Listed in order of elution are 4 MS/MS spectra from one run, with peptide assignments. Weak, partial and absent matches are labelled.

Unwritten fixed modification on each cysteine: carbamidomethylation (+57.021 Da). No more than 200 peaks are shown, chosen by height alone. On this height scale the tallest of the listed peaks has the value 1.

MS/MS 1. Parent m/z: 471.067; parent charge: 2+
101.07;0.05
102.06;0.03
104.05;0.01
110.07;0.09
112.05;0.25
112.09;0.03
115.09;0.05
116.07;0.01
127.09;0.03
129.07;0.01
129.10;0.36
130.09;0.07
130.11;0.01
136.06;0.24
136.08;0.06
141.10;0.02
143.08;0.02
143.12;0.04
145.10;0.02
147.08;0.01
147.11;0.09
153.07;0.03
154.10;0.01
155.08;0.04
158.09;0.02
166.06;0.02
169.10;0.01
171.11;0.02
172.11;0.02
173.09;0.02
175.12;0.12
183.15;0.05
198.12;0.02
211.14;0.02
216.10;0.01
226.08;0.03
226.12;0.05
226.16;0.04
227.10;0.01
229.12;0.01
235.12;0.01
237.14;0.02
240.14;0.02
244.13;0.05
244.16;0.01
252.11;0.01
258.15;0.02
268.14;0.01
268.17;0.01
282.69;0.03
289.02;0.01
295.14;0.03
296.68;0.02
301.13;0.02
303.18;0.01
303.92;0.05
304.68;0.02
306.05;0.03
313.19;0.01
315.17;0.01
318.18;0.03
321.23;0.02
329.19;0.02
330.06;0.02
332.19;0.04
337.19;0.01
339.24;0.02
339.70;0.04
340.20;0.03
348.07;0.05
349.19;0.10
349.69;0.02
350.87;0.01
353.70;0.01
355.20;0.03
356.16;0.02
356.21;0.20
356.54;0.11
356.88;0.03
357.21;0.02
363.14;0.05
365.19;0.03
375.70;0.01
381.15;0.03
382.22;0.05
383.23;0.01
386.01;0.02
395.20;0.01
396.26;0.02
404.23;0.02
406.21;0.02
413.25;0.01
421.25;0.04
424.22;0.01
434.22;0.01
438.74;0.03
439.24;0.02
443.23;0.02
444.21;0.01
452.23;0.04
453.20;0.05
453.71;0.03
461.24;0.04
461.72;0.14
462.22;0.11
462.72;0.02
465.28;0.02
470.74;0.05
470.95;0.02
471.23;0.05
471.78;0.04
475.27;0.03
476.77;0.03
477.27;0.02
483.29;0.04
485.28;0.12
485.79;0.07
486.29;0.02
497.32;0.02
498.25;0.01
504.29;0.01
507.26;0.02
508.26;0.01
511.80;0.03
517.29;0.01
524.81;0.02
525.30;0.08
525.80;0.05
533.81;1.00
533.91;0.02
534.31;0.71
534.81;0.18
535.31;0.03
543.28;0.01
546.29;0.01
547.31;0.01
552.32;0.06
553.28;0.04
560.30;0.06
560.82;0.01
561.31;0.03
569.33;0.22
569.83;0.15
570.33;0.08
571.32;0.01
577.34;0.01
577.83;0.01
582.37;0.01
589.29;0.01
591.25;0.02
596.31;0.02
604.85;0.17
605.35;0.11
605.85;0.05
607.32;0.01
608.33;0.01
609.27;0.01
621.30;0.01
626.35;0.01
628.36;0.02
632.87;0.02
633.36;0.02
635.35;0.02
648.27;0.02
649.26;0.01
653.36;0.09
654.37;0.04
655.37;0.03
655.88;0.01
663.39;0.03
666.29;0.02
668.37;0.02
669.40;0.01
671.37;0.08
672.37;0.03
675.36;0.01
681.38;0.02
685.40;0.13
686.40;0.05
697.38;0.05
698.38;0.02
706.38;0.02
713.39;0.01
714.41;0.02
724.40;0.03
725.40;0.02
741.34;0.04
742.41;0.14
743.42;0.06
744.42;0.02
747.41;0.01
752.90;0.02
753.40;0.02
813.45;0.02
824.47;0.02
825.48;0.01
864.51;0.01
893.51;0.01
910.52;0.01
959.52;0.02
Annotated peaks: none
Putative IDs: no reliable match
Seems to contain ions of: KPLGSSTAAPQRPIATQR/4 at m/z 470.52, with y1+ at 175.12, b2+ at 226.16, y2+ at 303.18, b3+ at 339.24, b4+ at 396.26, y3+ at 404.23, b5+ at 483.29, b6+ at 570.33, b7+ at 671.37, y6+ at 685.40, b8+ at 742.41, b9+ at 813.45

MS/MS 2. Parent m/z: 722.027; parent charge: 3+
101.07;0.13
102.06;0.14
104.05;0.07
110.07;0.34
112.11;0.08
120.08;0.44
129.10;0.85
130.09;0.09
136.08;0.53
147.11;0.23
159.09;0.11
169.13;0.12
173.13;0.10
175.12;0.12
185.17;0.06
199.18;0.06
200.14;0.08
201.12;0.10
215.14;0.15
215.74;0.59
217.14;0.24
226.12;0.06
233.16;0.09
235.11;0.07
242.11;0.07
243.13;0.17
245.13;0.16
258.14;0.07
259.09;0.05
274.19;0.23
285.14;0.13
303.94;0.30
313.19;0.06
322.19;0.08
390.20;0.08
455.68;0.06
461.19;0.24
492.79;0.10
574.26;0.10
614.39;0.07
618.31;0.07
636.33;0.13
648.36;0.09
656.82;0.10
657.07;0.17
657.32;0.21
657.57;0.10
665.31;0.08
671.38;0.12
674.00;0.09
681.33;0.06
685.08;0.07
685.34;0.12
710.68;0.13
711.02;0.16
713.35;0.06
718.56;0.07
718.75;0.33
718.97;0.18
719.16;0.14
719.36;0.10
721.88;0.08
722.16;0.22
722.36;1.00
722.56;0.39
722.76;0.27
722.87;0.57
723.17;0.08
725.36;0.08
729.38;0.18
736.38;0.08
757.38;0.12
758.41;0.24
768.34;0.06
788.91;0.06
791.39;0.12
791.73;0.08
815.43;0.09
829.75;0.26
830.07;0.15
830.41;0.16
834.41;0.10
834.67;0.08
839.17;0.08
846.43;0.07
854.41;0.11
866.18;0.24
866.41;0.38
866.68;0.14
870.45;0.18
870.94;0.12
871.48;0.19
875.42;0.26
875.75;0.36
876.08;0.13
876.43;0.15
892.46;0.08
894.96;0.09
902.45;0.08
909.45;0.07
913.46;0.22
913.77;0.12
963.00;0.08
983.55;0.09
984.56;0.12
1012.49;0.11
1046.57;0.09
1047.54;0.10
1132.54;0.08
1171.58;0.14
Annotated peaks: none
Putative IDs: unknown

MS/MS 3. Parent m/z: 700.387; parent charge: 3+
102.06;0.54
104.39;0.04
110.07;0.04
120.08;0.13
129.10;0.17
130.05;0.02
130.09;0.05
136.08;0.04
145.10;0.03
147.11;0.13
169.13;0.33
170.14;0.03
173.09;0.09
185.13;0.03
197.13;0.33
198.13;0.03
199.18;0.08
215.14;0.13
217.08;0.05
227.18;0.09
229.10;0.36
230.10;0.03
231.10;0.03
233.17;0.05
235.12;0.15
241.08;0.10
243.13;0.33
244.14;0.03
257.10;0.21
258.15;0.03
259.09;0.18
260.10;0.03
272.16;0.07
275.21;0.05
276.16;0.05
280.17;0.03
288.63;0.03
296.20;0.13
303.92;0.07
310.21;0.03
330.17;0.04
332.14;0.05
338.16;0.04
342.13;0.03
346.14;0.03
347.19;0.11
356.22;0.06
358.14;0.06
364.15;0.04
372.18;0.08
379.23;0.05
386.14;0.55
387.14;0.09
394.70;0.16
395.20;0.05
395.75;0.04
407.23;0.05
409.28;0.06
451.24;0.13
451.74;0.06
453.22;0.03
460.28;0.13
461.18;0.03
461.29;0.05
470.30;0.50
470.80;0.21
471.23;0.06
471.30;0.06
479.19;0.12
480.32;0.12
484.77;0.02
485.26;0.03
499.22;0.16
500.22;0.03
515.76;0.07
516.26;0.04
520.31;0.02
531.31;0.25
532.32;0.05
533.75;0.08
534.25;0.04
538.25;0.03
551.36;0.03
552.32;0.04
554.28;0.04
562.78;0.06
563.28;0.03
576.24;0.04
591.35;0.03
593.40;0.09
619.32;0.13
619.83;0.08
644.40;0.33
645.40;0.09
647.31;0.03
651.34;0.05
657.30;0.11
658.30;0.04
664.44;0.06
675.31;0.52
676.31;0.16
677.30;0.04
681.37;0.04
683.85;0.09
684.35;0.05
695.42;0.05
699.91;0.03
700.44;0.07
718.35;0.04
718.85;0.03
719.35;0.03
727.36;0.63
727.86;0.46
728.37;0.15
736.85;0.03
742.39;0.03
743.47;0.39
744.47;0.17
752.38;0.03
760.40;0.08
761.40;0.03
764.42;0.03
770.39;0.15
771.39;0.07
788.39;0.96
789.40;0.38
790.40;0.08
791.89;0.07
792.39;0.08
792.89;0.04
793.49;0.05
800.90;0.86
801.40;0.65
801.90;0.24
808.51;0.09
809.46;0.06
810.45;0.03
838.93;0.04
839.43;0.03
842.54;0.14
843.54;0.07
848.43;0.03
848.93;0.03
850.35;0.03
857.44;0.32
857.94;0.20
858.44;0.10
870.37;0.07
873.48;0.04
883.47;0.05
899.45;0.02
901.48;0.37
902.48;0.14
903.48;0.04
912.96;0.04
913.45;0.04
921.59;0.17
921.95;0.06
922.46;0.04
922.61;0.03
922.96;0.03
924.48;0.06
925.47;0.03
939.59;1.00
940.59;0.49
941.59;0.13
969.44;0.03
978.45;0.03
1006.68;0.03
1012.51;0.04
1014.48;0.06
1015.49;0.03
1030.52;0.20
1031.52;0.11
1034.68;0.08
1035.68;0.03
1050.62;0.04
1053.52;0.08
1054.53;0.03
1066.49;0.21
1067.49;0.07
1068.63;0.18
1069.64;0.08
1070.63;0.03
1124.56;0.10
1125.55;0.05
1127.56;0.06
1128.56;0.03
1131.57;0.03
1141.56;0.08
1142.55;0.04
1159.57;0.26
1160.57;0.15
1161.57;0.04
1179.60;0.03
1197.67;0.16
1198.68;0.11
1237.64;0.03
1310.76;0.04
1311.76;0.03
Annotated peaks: y1+ +K at 147.11, y2+ +E at 276.16, y3+ +A at 347.19, y4+ +L at 460.28, y5+ +A at 531.31, y6+ +L at 644.40, y7+ +V at 743.47, y8+ +V at 842.54, y9+ +P at 939.59, y9++ at 470.30, y10+ +E at 1068.63, y11+ +E at 1197.67, y12+ +L at 1310.76, b2+ +HP at 235.12, b4+ +DE at 479.19, b5+ +P at 576.24, b5++ at 288.63, b6+ +V at 675.31, b6++ at 338.16, b7+ +L at 788.39, b7++ at 394.70, b8+ +L at 901.48, b8++ at 451.24, b9+ +E at 1030.52, b9++ at 515.76, b10+ +E at 1159.57, y1-H2O+ at 129.10, y1-NH3+ at 130.09, y2-H2O+ at 258.15, y3-NH3+ at 330.17, y9-H2O++ at 461.29, y10-H2O+ at 1050.62, b3-H2O+ at 332.14, b4-H2O+ at 461.18, b6-H2O+ at 657.30, b7-H2O+ at 770.39, b8-H2O+ at 883.47, b9-H2O+ at 1012.51, b10-H2O+ at 1141.56, a6+ at 647.31, a7+ at 760.40, a8+ at 873.48, a10+ at 1131.57, PV-CO internal at 169.13, LA internal at 185.13, PV internal at 197.13, LL-CO internal at 199.18, LE-CO internal at 215.14, LL internal at 227.18, EE-CO internal at 231.10, EE-H2O internal at 241.08, LE internal at 243.13, EE internal at 259.09, PVV internal at 296.20, PVL internal at 310.21, PDE internal at 342.13, LLE internal at 356.22, LEE internal at 372.18, PVVL internal at 409.28, PVVLA internal at 480.32, LLEE internal at 485.26, PDEPV internal at 538.25, PVVLAL internal at 593.40, PDEPVL internal at 651.34, imm E at 102.06, imm H at 110.07, PV-CO internal 13C at 170.14, PV internal 13C at 198.13, LE internal 13C at 244.14, EE internal 13C at 260.10, b7++ 13C at 395.20, b8++ 13C at 451.74, y9++ 13C at 470.80, y9++ 13C2 at 471.30, b9++ 13C at 516.26, y5+ 13C at 532.32, y6+ 13C at 645.40, b6-H2O+ 13C at 658.30, b6+ 13C at 676.31, y7+ 13C at 744.47, a7+ 13C at 761.40, b7-H2O+ 13C at 771.39, b7+ 13C at 789.40, b7+ 13C2 at 790.40, y8+ 13C at 843.54, b8+ 13C at 902.48, y9+ 13C at 940.59, y9+ 13C2 at 941.59, b9+ 13C at 1031.52, y10+ 13C at 1069.64, y10+ 13C2 at 1070.63, b10-H2O+ 13C at 1142.55, b10+ 13C at 1160.57, b10+ 13C2 at 1161.57, y11+ 13C at 1198.68, y12+ 13C at 1311.76
Putative IDs:
* HPDEPVLLEEPVVLALAEK as its M+1 isotope (probable)
Modifications: none | Order not fixed by the main ion series: H1-P2, D3-E4

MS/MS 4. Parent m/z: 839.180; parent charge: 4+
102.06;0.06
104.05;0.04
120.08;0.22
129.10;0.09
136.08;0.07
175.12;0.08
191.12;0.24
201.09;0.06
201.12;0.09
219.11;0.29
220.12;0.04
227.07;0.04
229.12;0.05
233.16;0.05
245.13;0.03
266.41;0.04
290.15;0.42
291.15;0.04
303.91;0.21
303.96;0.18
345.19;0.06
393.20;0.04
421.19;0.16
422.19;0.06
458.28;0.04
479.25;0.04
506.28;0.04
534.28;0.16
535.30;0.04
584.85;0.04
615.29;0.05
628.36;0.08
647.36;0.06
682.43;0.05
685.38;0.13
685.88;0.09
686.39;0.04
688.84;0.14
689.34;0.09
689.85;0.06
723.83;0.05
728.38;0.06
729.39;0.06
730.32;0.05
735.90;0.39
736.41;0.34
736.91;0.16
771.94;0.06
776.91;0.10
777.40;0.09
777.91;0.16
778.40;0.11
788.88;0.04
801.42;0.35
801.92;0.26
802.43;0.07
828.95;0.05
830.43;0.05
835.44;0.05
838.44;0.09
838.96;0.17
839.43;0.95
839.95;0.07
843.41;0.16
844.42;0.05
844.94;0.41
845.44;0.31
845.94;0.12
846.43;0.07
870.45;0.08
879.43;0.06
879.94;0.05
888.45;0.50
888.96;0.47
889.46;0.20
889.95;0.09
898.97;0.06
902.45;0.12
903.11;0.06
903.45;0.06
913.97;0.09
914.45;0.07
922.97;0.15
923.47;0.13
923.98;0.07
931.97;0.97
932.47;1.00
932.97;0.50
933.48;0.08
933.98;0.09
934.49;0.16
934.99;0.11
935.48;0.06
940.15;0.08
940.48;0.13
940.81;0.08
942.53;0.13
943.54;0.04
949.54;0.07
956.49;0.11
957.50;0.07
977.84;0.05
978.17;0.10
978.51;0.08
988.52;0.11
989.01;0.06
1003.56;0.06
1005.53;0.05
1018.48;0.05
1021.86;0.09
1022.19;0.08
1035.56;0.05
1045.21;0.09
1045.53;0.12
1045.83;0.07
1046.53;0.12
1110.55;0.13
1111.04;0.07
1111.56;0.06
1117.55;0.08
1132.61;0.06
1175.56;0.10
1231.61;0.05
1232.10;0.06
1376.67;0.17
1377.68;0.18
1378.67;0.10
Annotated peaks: none
Putative IDs: not identified
Seems to contain ions of: AFAMIIDKLEEDISSSMTNSTAASRPPVTLR/4 at m/z 838.68, with y1+ at 175.12, b2+ at 219.11, b3+ at 290.15, b4+ at 421.19, b5+ at 534.28, b6+ at 647.36, b9+ at 1003.56, b10+ at 1132.61, b12+ at 1376.67

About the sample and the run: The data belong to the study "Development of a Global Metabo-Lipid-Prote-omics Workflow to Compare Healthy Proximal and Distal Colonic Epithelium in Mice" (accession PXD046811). The sample was prepared from Mus musculus. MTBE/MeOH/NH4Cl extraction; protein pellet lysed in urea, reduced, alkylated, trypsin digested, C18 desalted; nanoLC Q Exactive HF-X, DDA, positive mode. Sample conditions: genotype: wild type; health: healthy. The digestion used trypsin. Mass spectrometer: Q Exactive HF-X. Fragmentation method: HCD.